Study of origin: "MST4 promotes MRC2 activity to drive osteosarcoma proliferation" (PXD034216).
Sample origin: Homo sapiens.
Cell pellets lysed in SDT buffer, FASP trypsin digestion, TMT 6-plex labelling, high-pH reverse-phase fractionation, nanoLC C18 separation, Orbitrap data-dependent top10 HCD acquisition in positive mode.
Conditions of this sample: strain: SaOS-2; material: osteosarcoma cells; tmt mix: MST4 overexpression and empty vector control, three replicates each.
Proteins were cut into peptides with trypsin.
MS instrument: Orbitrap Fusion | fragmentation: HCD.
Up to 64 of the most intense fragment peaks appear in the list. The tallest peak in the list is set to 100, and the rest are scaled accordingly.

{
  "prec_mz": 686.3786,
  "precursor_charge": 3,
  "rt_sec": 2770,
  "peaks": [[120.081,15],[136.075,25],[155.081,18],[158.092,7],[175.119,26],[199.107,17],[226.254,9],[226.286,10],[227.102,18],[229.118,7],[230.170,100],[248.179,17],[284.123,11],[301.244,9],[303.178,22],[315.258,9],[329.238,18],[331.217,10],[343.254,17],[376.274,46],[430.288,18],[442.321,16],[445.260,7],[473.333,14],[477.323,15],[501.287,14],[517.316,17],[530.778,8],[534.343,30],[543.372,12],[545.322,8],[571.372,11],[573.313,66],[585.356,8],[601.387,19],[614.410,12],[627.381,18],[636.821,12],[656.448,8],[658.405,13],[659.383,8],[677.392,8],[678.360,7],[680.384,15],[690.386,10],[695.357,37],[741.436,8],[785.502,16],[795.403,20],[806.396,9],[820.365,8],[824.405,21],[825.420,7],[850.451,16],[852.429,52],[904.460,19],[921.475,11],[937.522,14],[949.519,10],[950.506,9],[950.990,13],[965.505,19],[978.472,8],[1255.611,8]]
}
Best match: [TMT6plex]-VITLEPDRPEVFEQR
Estimated probability: 99%
Alternatives: -
PTMs: a TMT 6/10/11-plex tag on the N-terminus
Monoisotopic mass: 2056.1156 Da
Precursor mass error: -0.8 ppm
Backbone bonds with an ion: 10 of 14
Species: Homo sapiens
Order not shown by the fragments: P6-D7, P9-E10, V11-E13
Annotation:
m/z 230.170: cleaved tag
m/z 175.119: y1
m/z 303.178: y2
m/z 904.460: y7
m/z 329.238: b1
m/z 442.321: b2
m/z 785.502: b5
m/z 120.081: imm. F
m/z 680.384: parent-H2O+++
m/z 636.821: y10++
m/z 543.372: b3
m/z 690.386: b10++
m/z 301.244: a1
m/z 530.778: y8++
m/z 1255.611: y10-NH3
m/z 656.448: b4
m/z 158.092: y1-NH3
m/z 678.360: y5